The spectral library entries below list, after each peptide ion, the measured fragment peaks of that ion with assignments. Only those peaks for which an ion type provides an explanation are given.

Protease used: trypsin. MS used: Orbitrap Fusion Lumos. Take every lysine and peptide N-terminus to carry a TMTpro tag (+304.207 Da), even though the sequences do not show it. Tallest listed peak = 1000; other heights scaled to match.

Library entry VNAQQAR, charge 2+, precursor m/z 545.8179
175.119 | 1000 [y1]
229.130 | 201 [y2-NH3]
246.156 | 178 [y2]
305.217 | 178 [whole tag]
314.147 | 192 [NAQ internal]
357.188 | 238 [y3-NH3]
374.214 | 157 [y3]
376.288 | 307 [a1]
404.283 | 670 [b1]
442.205 | 111 [NAQQ internal]
485.246 | 105 [y4-NH3]
502.271 | 191 [y4]
518.326 | 855 [b2]
536.811 | 153 [prec-H2O^2]
537.304 | 318 [prec-NH3^2]
556.285 | 125 [y5-NH3]
561.368 | 171 [a3]
573.311 | 389 [y5]
589.363 | 794 [b3]
670.324 | 305 [y6-NH3]
687.352 | 810 [y6]
689.428 | 200 [a4]
717.422 | 971 [b4]
845.481 | 418 [b5]
Assignment confidence: almost certain, 99%